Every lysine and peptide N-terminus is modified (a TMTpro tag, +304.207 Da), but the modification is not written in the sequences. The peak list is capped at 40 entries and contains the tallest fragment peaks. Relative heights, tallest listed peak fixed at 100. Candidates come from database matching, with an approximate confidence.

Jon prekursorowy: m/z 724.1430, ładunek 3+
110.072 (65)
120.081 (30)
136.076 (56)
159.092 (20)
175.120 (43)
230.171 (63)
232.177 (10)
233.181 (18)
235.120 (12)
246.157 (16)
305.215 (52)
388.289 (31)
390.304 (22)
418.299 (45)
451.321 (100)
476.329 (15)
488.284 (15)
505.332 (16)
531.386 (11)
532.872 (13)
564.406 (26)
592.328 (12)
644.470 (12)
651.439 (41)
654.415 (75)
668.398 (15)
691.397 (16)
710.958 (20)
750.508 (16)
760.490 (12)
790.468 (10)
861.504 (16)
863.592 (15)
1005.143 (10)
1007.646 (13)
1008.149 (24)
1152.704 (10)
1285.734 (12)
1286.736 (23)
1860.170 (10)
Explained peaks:
m/z 451.32: y1
m/z 564.41: y2
m/z 651.44: y3
m/z 750.51: y4
m/z 863.59: y5
m/z 418.30: b1
m/z 476.33: b3(2+)
m/z 532.87: b4(2+)
m/z 654.42: b6(2+)
m/z 710.96: b7(2+)
m/z 760.49: b8(2+)
m/z 390.30: a1
m/z 305.22: cleaved tag
Best hit: IKTIQDLVSLK
Estimated probability: 99%
Formula: C81[13C]21H179N17[15N]6O26
Calculated mass: 2169.3918 Da
Cleavages seen: 8 of 10
Protein match: Translocation protein SEC63 homolog (Sec63, Q8VHE0)
Protein positions: 406-416
Taxon: Mus musculus
Measured neutral mass: 2169.407 Da

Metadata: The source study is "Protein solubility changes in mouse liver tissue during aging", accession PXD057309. The sample under study is from Mus musculus. The proteins were cleaved with trypsin. The spectra come from Orbitrap Exploris 480, and fragmentation was by HCD.